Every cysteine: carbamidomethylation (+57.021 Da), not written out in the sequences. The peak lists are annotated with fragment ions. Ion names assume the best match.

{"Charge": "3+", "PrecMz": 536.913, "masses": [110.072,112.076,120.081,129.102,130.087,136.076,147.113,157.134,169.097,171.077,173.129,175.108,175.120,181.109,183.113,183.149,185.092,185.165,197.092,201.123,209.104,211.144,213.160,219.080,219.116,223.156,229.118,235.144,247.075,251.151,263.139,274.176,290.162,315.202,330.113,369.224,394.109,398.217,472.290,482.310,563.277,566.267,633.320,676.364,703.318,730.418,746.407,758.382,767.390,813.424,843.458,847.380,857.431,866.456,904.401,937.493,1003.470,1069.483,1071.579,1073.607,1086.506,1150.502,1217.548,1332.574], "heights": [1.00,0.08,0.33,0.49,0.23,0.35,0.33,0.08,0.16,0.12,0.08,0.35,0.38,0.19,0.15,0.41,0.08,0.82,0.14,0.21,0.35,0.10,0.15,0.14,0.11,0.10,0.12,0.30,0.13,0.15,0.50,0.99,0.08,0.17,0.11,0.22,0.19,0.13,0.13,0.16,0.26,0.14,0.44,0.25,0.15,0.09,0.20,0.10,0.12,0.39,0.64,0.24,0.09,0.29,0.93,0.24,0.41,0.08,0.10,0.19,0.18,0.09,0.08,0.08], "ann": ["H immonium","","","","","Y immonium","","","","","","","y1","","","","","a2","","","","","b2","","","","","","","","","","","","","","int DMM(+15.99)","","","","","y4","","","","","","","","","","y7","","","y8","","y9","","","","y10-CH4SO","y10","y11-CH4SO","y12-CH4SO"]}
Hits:
  LVDMM(+15.99)VGGSHNNYR, favoured
  LVDM(+15.99)MVGGSHNNYR, outside chance
The doubt is over which residue is modified.
Measured neutral mass: 1607.717 Da

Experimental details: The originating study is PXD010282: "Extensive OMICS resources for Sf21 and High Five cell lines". The study's record names Spodoptera frugiperda and Trichoplusia ni. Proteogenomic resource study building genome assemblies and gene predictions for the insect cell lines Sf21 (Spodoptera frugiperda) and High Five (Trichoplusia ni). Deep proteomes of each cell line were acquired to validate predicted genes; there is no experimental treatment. Sample details: strain: Sf21; material: cells; extract: tryptic peptides, high pH reversed-phase prefractionated; method: MaxQuant Andromeda peak list, HCD FTMS. Proteins were digested with trypsin. Charge deconvolution was applied to those fragments whose charge was readable.